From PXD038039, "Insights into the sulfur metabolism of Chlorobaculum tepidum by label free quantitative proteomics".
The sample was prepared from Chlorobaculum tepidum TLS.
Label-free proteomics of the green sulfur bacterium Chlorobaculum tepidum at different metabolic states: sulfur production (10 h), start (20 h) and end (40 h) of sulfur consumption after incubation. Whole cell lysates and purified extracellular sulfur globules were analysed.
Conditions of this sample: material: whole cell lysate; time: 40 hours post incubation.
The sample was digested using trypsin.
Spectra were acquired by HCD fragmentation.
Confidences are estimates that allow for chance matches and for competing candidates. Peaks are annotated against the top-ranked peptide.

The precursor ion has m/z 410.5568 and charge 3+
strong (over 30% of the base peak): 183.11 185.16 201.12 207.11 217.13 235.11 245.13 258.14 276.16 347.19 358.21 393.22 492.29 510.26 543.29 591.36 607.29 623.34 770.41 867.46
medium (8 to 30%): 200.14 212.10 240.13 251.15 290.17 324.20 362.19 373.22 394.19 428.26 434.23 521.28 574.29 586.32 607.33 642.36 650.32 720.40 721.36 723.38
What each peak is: a2 = 207.11 | b2 = 235.11 | y2-H2O = 258.14 | y2 = 276.16 | y3 = 347.19 | int(PFL) = 358.21 | int(KPF) = 373.22 | y7++ = 434.23 | y4 = 510.26 | int(PFLY) = 521.28 | b5 = 607.33 | y5 = 623.34 | y6 = 770.41 | y7 = 867.46
Proposed peptide: YAKPFLYAEK - 0.99
Modified residues: none; Formula: C61H88N12O15; Protein match: Precorrin-2 C20-methyltransferase (cbiL, Q8KFD9); Protein positions: 195-204; Neutral mass: 1228.649 Da; Residues the ladder does not order: Y1-A2, E9-K10